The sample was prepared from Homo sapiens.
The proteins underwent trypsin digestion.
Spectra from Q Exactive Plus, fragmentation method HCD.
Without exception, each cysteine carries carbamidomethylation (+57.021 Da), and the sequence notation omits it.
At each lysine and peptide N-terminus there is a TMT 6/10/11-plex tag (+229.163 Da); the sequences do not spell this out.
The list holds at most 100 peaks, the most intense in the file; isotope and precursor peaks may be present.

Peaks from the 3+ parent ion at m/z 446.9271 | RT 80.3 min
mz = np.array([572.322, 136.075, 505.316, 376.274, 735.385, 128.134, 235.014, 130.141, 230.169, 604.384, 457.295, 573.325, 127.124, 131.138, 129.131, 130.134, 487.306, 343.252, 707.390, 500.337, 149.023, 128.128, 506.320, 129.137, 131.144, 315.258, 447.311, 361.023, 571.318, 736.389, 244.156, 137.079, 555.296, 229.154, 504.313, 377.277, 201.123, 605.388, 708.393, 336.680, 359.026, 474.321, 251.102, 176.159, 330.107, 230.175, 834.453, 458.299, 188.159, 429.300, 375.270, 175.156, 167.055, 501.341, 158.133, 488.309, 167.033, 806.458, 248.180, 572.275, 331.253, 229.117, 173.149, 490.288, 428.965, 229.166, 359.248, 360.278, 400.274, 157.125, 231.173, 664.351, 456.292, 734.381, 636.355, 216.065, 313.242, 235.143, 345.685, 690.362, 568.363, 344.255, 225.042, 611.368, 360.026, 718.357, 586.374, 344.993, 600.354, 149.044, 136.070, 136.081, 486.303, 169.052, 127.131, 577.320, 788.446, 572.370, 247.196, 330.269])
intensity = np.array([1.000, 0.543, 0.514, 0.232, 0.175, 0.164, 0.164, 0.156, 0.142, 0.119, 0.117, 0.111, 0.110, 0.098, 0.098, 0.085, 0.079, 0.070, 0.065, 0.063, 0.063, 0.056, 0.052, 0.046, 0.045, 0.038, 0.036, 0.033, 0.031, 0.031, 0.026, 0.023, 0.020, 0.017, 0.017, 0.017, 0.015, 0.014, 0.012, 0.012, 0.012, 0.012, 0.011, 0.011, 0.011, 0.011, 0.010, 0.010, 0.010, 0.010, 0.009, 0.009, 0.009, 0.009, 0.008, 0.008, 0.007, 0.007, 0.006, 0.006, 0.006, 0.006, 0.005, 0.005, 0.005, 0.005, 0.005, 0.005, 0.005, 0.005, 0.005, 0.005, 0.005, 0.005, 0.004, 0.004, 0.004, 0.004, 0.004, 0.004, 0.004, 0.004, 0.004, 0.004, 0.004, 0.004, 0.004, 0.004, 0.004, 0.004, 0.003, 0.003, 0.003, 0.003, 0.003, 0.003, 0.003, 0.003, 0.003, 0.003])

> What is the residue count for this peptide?
The peptide has 7 residues.

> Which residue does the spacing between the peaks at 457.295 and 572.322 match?
The step is 115.027; aspartate (D) has residue mass 115.027 and matches it.

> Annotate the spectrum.
127.124 = reporter ion | 127.131 = reporter ion | 128.128 = reporter ion | 128.134 = reporter ion | 129.131 = reporter ion | 129.137 = reporter ion | 130.134 = reporter ion | 130.141 = reporter ion | 131.138 = reporter ion | 131.144 = reporter ion | 136.075 = immonium Y | 137.079 = immonium Y M+1 | 201.123 = int(VE-28) | 229.117 = int(VE) | 230.169 = intact tag | 231.173 = intact tag M+1 | 244.156 = y2-18^2+ | 315.258 = a1 | 343.252 = b1 | 344.255 = b1 M+1 | 359.248 = y1-17 | 376.274 = y1 | 377.277 = y1 M+1 | 429.300 = a2 | 457.295 = b2 | 458.299 = b2 M+1 | 487.306 = y2-18 | 488.309 = y2-18 M+1 | 505.316 = y2 | 506.320 = y2 M+1 | 555.296 = b3-17 | 572.322 = b3 | 573.325 = b3 M+1 | 586.374 = y3-18 | 604.384 = y3 | 605.388 = y3 M+1 | 707.390 = a4 | 708.393 = a4 M+1 | 718.357 = b4-17 | 735.385 = b4 | 736.389 = b4 M+1 | 806.458 = a5 | 834.453 = b5

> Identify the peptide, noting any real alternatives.
INDYVEK (0.99)

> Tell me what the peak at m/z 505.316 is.
m/z 505.316, ion y2, the last 2 residues (EK), charge 1+.